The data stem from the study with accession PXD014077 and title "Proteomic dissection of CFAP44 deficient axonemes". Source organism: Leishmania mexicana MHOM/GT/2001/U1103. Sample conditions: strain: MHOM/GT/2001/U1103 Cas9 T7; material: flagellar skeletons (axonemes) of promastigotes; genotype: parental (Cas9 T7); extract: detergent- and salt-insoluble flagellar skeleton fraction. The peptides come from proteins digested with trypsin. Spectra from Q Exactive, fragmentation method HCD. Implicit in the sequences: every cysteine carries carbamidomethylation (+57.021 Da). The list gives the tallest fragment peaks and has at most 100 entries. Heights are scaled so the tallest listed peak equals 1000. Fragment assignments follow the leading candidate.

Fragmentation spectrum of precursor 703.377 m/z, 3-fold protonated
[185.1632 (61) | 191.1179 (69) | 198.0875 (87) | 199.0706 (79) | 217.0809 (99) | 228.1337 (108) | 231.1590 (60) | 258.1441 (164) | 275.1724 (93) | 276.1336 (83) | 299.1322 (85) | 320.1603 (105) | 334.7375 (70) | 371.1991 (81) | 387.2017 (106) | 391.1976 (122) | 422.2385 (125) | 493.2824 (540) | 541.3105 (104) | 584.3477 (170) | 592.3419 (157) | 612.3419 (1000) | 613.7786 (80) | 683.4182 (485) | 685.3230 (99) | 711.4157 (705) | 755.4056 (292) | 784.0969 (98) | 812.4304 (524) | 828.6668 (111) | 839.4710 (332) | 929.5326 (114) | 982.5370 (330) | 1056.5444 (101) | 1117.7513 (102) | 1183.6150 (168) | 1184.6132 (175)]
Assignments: 275.1724 y2 | 422.2385 y3 | 493.2824 y4 | 592.3419 y5 | 755.4056 y6 | 812.4304 y7 | 982.5370 y9 | 371.1991 b3 | 541.3105 b5 | 612.3419 b6 | 711.4157 b7 | 839.4710 b8 | 1183.6150 b12 | 258.1441 y2-NH3 | 584.3477 a6 | 683.4182 a7 | 199.0706 int SE-H2O | 217.0809 int SE | 228.1337 int VQ | 276.1336 int FQ | 320.1603 int GYV | 391.1976 int GLGY | 1184.6132 b12 13C
Best hit: VRDLGAVQSEAGLGYVAFQK (confidence 99%)
Formula: C94H150N26O29
Monoisotopic mass: 2107.1062 Da
Bonds covered: 13 of 19
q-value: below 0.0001
Neutral mass: 2107.109 Da
Order not shown by the fragments: V1-D3, L4-G5, S9-A11, Q19-K20